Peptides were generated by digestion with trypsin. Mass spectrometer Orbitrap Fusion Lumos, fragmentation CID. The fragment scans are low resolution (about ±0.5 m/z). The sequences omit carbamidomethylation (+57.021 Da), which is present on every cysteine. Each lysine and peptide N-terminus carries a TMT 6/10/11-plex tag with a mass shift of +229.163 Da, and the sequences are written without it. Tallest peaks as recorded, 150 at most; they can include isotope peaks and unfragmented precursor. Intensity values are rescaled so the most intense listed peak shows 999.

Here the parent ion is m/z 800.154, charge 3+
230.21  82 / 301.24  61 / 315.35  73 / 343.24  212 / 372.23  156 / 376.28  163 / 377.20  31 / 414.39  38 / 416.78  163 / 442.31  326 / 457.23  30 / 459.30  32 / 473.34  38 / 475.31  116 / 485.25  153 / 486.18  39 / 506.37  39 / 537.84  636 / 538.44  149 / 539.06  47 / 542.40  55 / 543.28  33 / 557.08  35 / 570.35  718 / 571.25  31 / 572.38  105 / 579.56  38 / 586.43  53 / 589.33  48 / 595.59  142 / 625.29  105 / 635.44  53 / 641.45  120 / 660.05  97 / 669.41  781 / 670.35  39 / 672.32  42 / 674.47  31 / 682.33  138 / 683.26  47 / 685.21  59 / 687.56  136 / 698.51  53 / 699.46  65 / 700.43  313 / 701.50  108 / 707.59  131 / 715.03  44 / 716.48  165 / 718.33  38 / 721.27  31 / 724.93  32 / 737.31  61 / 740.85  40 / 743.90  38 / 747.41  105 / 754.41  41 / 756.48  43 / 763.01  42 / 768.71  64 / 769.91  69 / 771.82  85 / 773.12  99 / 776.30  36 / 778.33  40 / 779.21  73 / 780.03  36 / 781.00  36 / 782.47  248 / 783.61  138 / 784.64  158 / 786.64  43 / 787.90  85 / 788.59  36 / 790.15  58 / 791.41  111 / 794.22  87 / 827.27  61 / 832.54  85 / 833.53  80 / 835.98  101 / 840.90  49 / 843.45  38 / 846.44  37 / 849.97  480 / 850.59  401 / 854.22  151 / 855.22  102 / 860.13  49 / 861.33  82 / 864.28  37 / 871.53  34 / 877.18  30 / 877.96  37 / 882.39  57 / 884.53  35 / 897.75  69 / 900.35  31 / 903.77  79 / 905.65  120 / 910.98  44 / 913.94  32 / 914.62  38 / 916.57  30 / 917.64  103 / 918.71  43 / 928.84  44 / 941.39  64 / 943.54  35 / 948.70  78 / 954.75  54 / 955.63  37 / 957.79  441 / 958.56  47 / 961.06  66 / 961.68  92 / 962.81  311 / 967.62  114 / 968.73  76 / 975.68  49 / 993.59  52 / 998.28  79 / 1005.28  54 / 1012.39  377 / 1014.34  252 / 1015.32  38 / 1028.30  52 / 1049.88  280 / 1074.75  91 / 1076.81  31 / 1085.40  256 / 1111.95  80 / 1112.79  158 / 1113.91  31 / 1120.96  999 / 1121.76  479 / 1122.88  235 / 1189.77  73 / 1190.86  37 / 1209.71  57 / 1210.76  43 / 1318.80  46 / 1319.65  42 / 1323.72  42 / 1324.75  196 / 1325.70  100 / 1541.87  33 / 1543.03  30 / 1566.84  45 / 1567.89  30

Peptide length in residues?
16 residues long.

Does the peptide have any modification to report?
None to report.

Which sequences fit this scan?
AAISQPGILEDLEKVK
Conf.: 99%
Other contenders: none

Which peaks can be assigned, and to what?
301.24 → b1
372.23 → b2
376.28 → y1
377.20 → y1 M+1
416.78 → y3++
475.31 → y2
485.25 → b3
486.18 → b3 M+1
537.84 → y5++
572.38 → b4
595.59 → y6++
660.05 → y7++
682.33 → b5-H2O
683.26 → b5-H2O M+1
700.43 → b5
701.50 → b5 M+1
707.59 → y8-H2O++
716.48 → y8++
773.12 → y9++
794.22 → p-H2O+++
832.54 → y3
849.97 → y11++
957.79 → y13++
961.68 → y4
962.81 → b14++
967.62 → b8
968.73 → b8 M+1
1012.39 → b15++
1014.34 → y14++
1049.88 → y15++
1074.75 → y5
1189.77 → y6
1190.86 → y6 M+1
1209.71 → b10
1210.76 → b10 M+1
1318.80 → y7
1319.65 → y7 M+1
1324.75 → b11
1325.70 → b11 M+1
1566.84 → b13
1567.89 → b13 M+1